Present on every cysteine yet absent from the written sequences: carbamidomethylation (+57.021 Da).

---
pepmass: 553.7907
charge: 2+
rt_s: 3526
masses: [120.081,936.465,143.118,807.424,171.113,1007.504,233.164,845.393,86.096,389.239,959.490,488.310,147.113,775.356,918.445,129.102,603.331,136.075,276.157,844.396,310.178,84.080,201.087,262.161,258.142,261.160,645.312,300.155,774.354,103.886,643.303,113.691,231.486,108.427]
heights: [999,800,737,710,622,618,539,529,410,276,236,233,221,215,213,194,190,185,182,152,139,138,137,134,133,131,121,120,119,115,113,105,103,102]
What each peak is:
- 147.11: y1
- 276.16: y2
- 389.24: y3
- 488.31: y4
- 603.33: y5
- 807.42: y7
- 936.47: y8
- 1007.50: y9
- 171.11: b2
- 300.16: b3
- 129.10: y1-H2O
- 258.14: y2-H2O
- 143.12: a2
- 201.09: internal AE
- 84.08: Imm-K-NH3
- 86.10: Imm-L/I
- 120.08: Imm-F
Shortlist: {"VAEGFDVLEK": "very high"}
Mods: none
Elemental formula: C50H79N11O17
Calculated mass: 1105.5655 Da
Mass error: +1.2 ppm
Share of listed intensity explained: 67%
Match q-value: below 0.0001
From protein: Peptidyl-prolyl cis-trans isomerase (TGME49_227850, S8GFQ1)
Observed mass: 1105.567 Da
Order not shown by the fragments: G4-F5

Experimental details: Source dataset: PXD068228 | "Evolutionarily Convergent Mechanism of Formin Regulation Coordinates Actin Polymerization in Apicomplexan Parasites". This sample is of Toxoplasma gondii ME49 origin. Cleaved with trypsin. Instrument | Orbitrap Eclipse.